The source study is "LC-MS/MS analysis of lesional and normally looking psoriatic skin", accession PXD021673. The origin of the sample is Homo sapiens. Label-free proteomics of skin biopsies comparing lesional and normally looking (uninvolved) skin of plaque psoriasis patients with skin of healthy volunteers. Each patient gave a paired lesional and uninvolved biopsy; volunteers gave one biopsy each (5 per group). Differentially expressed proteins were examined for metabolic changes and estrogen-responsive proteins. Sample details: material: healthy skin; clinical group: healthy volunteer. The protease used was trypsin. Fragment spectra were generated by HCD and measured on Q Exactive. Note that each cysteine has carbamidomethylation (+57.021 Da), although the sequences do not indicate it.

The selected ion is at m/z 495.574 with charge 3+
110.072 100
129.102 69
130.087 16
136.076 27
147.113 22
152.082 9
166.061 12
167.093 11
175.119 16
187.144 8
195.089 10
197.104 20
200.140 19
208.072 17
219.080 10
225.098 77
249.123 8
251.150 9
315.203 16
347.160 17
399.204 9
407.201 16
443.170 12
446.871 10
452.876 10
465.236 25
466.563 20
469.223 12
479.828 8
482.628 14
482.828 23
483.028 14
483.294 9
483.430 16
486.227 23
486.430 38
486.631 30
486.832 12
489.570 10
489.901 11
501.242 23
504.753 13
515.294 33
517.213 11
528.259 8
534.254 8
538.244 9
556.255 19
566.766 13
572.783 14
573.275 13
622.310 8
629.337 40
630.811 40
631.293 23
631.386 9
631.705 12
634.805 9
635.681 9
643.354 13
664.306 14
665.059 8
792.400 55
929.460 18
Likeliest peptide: SHSMIHYNPRDK
ID confidence: 99%
Modifications: none | Molecular formula: C63H97N21O19S | Protein: Olfactomedin-like protein 1 (OLFML1, Q6UWY5) | Protein positions: 367-378 | Protein's organism: Homo sapiens | Neutral mass: 1483.700 Da
Peaks accounted for:
mz,ion
110.072,H immonium
129.102,y1-18
130.087,y1-17
136.076,Y immonium
147.113,y1
197.104,a2
219.080,internal SM
225.098,b2
251.150,internal IH
347.160,b6(2+)
443.170,b4
465.236,y7(2+)
466.563,y11(3+)
469.223,internal HSMI
489.570,p-18(3+)
489.901,p-17(3+)
515.294,y4
528.259,a5
538.244,b5-18
556.255,b5
629.337,y5
630.811,y10(2+)
792.400,y6
929.460,y7